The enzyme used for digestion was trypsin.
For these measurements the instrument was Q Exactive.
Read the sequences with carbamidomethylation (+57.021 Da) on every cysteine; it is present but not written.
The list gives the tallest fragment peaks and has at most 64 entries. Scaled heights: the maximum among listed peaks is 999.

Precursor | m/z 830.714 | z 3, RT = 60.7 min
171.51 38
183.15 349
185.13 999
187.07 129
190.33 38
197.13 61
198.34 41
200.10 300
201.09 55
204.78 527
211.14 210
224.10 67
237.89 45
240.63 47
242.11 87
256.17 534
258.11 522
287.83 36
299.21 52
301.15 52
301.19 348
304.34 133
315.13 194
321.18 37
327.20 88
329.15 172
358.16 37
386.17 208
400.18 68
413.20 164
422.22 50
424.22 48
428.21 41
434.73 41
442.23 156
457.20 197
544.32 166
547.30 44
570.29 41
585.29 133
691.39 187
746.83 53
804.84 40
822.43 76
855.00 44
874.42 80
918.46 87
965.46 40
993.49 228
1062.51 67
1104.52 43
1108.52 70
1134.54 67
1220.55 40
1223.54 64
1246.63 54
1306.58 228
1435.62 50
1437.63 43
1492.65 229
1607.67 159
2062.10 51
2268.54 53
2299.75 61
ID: AIAADAQIEDGPDDDGNMFSRPGK
Confidence in the match: very high
Modifications: none
Elemental formula: C103H160N30O40S
Bonds covered: 14 of 23
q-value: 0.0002
Interpreted peaks:
171.51 38 ?
183.15 349 ?
185.13 999 b2
187.07 129 internal-AD
190.33 38 ?
197.13 61 ?
198.34 41 ?
200.10 300 internal-AQ
201.09 55 ?
204.78 527 ?
211.14 210 ?
224.10 67 ?
237.89 45 ?
240.63 47 ?
242.11 87 ?
256.17 534 b3
258.11 522 internal-AAD
287.83 36 ?
299.21 52 a4
301.15 52 ?
301.19 348 y3
304.34 133 ?
315.13 194 internal-DAQ
321.18 37 ?
327.20 88 b4
329.15 172 internal-AADA
358.16 37 internal-IED
386.17 208 internal-ADAQ
400.18 68 ?
413.20 164 ?
422.22 50 ?
424.22 48 b5-H2O
428.21 41 internal-DAQI
434.73 41 ?
442.23 156 b5
457.20 197 ?
544.32 166 y5
547.30 44 ?
570.29 41 ?
585.29 133 ?
691.39 187 y6
746.83 53 y14 2+
804.84 40 ?
822.43 76 y7
855.00 44 ?
874.42 80 ?
918.46 87 y8-H2O
965.46 40 ?
993.49 228 y9
1062.51 67 ?
1104.52 43 ?
1108.52 70 y10
1134.54 67 b12-H2O
1220.55 40 ?
1223.54 64 y11
1246.63 54 ?
1306.58 228 ?
1435.62 50 y13
1437.63 43 ?
1492.65 229 y14
1607.67 159 y15
2062.10 51 ?
2268.54 53 ?
2299.75 61 ?